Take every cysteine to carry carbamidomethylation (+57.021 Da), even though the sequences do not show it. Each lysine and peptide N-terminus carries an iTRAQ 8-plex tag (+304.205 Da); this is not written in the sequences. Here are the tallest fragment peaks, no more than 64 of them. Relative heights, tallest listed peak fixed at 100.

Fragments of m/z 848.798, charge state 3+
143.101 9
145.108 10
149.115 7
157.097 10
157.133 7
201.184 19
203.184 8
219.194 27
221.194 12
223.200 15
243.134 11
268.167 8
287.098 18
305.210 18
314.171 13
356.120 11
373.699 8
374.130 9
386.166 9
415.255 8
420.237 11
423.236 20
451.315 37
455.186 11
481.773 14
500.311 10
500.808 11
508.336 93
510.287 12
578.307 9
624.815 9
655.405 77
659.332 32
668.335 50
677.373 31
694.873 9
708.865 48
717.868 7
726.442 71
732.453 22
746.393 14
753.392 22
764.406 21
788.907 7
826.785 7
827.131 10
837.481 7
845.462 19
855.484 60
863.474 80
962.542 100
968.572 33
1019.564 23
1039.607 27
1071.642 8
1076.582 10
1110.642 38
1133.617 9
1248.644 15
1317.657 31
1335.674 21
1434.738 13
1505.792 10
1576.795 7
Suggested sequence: N[+0.9840]GTVSVVGGGDSVAALEAFGK [confident, 99%]
Mods: deamidation on N1
Chemical formula: C97[13C]14H182N28[15N]2O37
Calculated monoisotopic mass: 2543.3693 Da
Intensity explained: 66%
Backbone bonds with an ion: 19 of 20
Protein: Phosphoglycerate kinase (PTTT1_LOCUS21198, A0A8J9S5R0)
Position in protein: 383-403
Taxon: Phaeodactylum tricornutum
Measured neutral mass: 2543.372 Da
Residues the ladder does not order: G2-T3
Interpreted peaks: 451.315 is y(1)+, 508.336 is y(2)+, 655.405 is y(3)+, 726.442 is y(4)+, 855.484 is y(5)+, 968.572 is y(6)+, 1039.607 is y(7)+, 1110.642 is y(8)+, 420.237 is b(1)+, 578.307 is b(3)+, 677.373 is b(4)+, 764.406 is b(5)+, 863.474 is b(6)+, 962.542 is b(7)+, 1019.564 is b(8)+, 1076.582 is b(9)+, 1133.617 is b(10)+, 1248.644 is b(11)+, 1335.674 is b(12)+, 1434.738 is b(13)+, 1576.795 is b(15)+, 837.481 is y(5)-H2O+, 746.393 is b(5)-H2O+, 845.462 is b(6)-H2O+, 1317.657 is b(12)-H2O+, 157.097 is internal VG, 243.134 is internal LE, 287.098 is internal GGGD, 314.171 is internal ALE, 305.210 is whole tag

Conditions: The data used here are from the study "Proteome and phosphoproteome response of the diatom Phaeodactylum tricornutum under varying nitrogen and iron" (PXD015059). Source species: Phaeodactylum tricornutum. Conditions of this sample: material: cells. Protease: trypsin. Analysis was carried out on LTQ Orbitrap Velos.